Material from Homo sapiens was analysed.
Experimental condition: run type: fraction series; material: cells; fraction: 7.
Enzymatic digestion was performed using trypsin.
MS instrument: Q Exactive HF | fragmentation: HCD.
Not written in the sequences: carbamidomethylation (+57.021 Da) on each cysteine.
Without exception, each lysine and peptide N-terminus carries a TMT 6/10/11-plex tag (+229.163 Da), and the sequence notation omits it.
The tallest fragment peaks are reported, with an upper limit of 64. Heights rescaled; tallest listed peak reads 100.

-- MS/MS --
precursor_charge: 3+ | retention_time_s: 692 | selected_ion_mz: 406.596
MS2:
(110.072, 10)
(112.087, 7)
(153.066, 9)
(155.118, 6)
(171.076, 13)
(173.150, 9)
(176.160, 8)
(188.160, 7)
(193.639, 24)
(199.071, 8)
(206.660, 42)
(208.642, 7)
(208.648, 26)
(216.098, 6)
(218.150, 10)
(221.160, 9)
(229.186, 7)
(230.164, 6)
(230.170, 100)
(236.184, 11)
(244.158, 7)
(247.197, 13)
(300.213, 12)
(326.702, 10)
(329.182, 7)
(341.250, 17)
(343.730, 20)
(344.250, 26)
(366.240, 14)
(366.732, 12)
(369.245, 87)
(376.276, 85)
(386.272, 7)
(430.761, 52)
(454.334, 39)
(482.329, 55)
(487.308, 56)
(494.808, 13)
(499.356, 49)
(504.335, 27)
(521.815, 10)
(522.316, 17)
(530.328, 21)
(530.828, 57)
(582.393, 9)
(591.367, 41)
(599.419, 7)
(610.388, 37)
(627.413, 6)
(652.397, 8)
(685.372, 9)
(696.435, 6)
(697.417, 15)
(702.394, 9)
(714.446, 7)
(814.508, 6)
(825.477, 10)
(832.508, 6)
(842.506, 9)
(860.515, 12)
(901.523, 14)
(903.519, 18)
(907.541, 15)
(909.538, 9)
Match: RIQSGAK [45%]; alternatively IRQSGAK [30%]
The peaks leave doubt about the order of one residue pair.
Precursor neutral mass: 1216.766 Da
Peaks accounted for under the best match: R-NH3 immonium at 112.087, b1++ at 193.639, int(SGA) at 216.098, intact tag at 230.170, y3-NH3++ at 244.158, int(IQS) at 329.182, y1 at 376.276, b1 at 386.272, b2-NH3 at 482.329, y3-NH3 at 487.308, b2 at 499.356, y3 at 504.335, y4 at 591.367, a3 at 599.419, b3-NH3 at 610.388, b3 at 627.413, b4-H2O at 696.435, b4-NH3 at 697.417, y5-NH3 at 702.394, b4 at 714.446, a6 at 814.508, b6-NH3 at 825.477, y6 at 832.508, b6 at 842.506